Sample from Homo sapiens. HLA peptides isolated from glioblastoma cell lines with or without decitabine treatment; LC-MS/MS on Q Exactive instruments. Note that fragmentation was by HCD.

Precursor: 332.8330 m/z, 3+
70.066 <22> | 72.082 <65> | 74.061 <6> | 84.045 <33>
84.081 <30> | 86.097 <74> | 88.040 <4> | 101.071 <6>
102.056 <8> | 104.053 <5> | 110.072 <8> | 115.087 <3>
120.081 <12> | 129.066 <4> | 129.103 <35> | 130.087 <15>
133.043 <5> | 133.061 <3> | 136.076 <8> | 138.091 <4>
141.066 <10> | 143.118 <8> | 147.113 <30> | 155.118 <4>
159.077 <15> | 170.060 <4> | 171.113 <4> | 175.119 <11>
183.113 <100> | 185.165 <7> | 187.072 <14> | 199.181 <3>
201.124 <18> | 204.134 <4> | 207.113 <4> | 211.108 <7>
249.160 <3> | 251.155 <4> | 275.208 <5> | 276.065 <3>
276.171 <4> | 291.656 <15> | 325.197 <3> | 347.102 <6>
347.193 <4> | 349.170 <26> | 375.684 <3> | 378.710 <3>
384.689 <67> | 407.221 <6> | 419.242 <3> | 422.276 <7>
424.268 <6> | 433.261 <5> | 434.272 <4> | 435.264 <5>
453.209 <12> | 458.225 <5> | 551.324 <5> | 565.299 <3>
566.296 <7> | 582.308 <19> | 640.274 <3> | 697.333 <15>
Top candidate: EVADC(+57.02)FKK (99%)
PTMs: carbamidomethylation on C5
Elemental formula: C43H69N11O14S
Precursor error: +2.6 ppm
Backbone bonds with an ion: 6 of 7
Source protein: E3 SUMO-protein ligase RanBP2 (RANBP2, P49792)
Residues: 3028-3035
Species: Homo sapiens
Order taken from the database: E1-V2
Interpreted peaks: imm. V = 72.082 | y_1 2+ = 74.061 | imm. E-H2O = 84.045 | imm. K-NH3 = 84.081 | imm. D = 88.040 | a_1 = 102.056 | imm. F = 120.081 | y_1-H2O = 129.103 | y_1-NH3 = 130.087 | imm. C(cam) = 133.043 | y_1 = 147.113 | a_2 = 201.124 | b_2-H2O = 211.108 | y_2 = 275.208 | y_4 2+ = 291.656 | internal-ADC(+57.02) = 347.102 | y_5 2+ = 349.170 | y_6-H2O 2+ = 375.684 | y_6 2+ = 384.689 | y_3 = 422.276 | y_4 = 582.308 | y_5 = 697.333